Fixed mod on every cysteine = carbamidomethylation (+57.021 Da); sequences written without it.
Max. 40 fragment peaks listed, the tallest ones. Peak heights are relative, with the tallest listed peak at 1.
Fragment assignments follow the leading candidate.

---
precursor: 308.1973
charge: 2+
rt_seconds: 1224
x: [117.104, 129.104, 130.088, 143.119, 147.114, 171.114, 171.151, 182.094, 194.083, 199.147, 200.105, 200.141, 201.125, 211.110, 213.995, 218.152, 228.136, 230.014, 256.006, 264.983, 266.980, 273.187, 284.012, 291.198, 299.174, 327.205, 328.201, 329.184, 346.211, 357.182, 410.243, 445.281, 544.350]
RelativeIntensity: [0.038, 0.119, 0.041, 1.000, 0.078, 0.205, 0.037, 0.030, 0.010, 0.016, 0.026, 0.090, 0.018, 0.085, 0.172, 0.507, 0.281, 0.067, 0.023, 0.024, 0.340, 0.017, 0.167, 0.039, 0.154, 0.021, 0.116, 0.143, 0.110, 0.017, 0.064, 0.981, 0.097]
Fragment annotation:
129.104,y1-H2O+
130.088,y1-NH3+
143.119,a2+
147.114,y1+
171.114,b2+
171.151,VV-CO internal
199.147,VV internal
200.105,QA internal
200.141,y2-H2O+
201.125,y2-NH3+
218.152,y2+
228.136,VQ internal
299.174,VQA internal
327.205,VVQ internal
328.201,y3-H2O+
329.184,y3-NH3+
346.211,y3+
445.281,y4+
544.350,y5+
Candidate sequences:
1) AVVQAK | 99%
Monoisotopic mass: 614.3752 Da | Mass error: +7.9 ppm | Matched intensity: 79% | Protein's organism: Homo sapiens

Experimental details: The sample originates from Homo sapiens. Enzyme used for proteolysis: trypsin. Peptides were fragmented with HCD.